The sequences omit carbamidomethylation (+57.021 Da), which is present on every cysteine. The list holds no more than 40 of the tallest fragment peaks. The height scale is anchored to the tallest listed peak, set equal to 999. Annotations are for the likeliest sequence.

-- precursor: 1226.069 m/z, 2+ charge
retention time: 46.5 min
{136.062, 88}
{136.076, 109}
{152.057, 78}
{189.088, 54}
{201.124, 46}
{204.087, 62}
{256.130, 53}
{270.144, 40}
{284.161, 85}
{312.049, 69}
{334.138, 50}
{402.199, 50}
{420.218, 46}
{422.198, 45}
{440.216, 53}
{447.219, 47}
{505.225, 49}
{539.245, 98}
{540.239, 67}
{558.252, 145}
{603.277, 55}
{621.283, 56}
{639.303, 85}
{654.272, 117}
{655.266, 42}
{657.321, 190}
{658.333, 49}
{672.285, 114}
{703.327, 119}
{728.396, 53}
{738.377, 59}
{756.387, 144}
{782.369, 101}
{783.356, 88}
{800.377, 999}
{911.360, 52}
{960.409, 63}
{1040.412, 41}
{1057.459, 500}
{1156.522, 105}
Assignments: 505.225 y4, 703.327 y6 +PT, 800.377 y7 +P, 960.409 y8 +C, 1057.459 y9 +P, 1156.522 y10 +V, 189.088 b2 +TS, 639.303 b6, 782.369 y7-H2O, 783.356 y7-NH3, 284.161 b3-H2O, 621.283 b6-H2O, 201.124 int(SL), 256.130 int(PGT), 402.199 int(SSQV), 539.245 int(PPTNE), 558.252 int(PGTSSQ), 654.272 int(PPTNED), 136.076 imm Y
Proposed sequence: TSLSSYPGTSSQVVPCPPTNEDK (0.90)
Monoisotopic mass: 2450.1271 Da
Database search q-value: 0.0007
Taxon: Planoprotostelium fungivorum

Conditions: Species in the dataset: Lodderomyces parapsilosis and Planoprotostelium fungivorum. Proteins were cut into peptides with trypsin. The experiment used Q Exactive HF as its mass spectrometer.